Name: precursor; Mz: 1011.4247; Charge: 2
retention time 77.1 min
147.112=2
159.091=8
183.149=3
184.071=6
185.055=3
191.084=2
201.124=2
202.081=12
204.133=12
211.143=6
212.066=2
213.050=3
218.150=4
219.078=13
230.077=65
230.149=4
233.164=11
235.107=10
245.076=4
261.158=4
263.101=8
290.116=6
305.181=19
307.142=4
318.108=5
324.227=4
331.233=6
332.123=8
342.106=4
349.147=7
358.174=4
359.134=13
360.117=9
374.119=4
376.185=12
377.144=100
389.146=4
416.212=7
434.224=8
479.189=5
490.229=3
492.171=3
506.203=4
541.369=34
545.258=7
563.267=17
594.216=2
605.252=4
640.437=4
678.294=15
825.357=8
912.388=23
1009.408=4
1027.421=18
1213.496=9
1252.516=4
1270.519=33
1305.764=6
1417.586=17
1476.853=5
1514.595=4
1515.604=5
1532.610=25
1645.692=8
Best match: NDFIDFGWDSFDEE(cam)TK, uncertain; or NDFIDFGWDSFDEETK(cam), outside chance
The peaks do not settle the modification site.
Precursor neutral mass: 2020.835 Da
Annotation under the best match: {"147.112": "y1+", "159.091": "W immonium", "202.081": "a2+", "212.066": "b2-H2O+", "213.050": "b2-NH3+", "230.077": "b2+", "230.149": "y2-H2O+", "233.164": "internal FI-CO", "235.107": "internal SF", "245.076": "internal DE", "261.158": "internal FI", "263.101": "internal DF", "349.147": "a3+", "359.134": "b3-H2O+", "360.117": "b3-NH3+", "376.185": "internal DFI", "377.144": "b3+", "389.146": "internal WDS", "416.212": "y3-H2O+", "434.224": "y3+", "490.229": "b4+", "506.203": "internal DFGW", "545.258": "y4-H2O+", "563.267": "y4+", "605.252": "b5+", "678.294": "y5+", "825.357": "y6+", "912.388": "y7+", "1009.408": "y8-H2O+", "1027.421": "y8+", "1213.496": "y9+", "1252.516": "y10-H2O+", "1270.519": "y10+", "1417.586": "y11+", "1514.595": "y12-H2O+", "1515.604": "y12-NH3+", "1532.610": "y12+", "1645.692": "y13+"}

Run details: In terms of species, the sample is from Phaeodactylum tricornutum. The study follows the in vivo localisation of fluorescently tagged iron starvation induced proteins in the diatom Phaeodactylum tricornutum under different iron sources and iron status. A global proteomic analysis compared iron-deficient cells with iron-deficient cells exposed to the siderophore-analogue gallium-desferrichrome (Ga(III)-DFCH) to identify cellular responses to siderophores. Sample details: material: cells. Protein cleavage by trypsin. The mass spectrometer used for acquisition was Q Exactive Plus.